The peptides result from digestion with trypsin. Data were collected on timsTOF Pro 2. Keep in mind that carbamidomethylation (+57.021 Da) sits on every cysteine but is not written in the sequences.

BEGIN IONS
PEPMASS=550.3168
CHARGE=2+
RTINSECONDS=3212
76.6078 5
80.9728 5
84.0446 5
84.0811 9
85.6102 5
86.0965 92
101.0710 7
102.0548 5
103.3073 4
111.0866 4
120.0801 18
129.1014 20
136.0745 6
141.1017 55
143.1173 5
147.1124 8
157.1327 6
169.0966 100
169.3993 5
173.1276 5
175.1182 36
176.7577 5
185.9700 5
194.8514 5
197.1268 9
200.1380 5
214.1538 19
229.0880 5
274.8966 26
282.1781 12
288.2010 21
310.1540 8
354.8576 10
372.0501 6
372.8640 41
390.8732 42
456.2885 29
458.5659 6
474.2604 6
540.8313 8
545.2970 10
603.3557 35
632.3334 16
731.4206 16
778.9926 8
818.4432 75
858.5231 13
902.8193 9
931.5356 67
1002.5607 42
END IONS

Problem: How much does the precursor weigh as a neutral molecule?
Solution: Applying (m/z − 1.00728) × 2 yields 1098.619 Da.

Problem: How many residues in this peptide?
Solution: Residue count: 10.

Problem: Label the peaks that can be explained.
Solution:
175.1182,y1 +R
288.2010,y2 +L
456.2885,y4 +PA
603.3557,y5 +F
731.4206,y6 +Q
818.4432,y7 +S
931.5356,y8 +L
1002.5607,y9 +A
169.0966,b2 +PA
282.1781,b3 +L
141.1017,a2
84.0446,imm Q-17
86.0965,imm L/I
101.0710,imm Q
120.0801,imm F

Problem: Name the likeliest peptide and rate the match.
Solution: PALSQFPALR
Estimated confidence: 0.99
Alternatives: none in contention

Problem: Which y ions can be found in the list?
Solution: y1, y2, y4, y5, y6, y7, y8 and y9.

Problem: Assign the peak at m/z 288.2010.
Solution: m/z 288.2010 is assigned as y2, that is, the last 2 residues (LR), charge 1+.

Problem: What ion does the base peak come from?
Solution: The ion at m/z 169.0966 is b2, corresponding to the first 2 residues (PA), charge 1+.

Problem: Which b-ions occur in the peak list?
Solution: b2 and b3.